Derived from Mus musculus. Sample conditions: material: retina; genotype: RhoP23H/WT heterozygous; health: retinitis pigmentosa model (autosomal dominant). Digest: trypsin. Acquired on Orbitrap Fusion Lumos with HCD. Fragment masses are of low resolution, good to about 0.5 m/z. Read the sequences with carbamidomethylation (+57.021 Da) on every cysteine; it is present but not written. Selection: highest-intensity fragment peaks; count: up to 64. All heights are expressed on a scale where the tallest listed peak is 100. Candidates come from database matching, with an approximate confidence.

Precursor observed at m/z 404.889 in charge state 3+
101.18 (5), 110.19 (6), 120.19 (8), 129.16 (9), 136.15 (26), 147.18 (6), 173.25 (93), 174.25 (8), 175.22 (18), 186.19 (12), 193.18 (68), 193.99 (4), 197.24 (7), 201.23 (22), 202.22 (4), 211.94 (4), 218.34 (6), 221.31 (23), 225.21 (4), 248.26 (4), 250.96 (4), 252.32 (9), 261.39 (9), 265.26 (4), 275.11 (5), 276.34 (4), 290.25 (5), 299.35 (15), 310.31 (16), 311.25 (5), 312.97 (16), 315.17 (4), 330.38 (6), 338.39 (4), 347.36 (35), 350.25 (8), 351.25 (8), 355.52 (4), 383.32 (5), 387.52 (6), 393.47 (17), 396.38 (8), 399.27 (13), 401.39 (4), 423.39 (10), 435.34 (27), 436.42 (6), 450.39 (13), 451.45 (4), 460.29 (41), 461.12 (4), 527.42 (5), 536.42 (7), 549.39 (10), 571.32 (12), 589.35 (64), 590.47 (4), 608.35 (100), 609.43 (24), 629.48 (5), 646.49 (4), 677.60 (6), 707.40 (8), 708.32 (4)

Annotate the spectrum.
175.22 = y1 +R, 338.39 = y2 +Y, 435.34 = y3 +P, 536.42 = y4 +T, 252.32 = b3 +GGH, 351.25 = b4 +V, 450.39 = b5 +V, 549.39 = b6 +V, 677.60 = b7 +Q, 399.27 = parent-H2O(3+), 110.19 = imm H, 136.15 = imm Y, 436.42 = y3 M+1, 451.45 = b5 M+1

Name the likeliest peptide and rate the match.
GGHVVVQTPYR
Confidence in the match: 99%
Next best: none

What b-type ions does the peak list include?
b3, b4, b5, b6 and b7.

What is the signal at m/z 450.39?
m/z: 450.39 | Ion: b5 | Description: the first 5 residues (GGHVV), charge 1+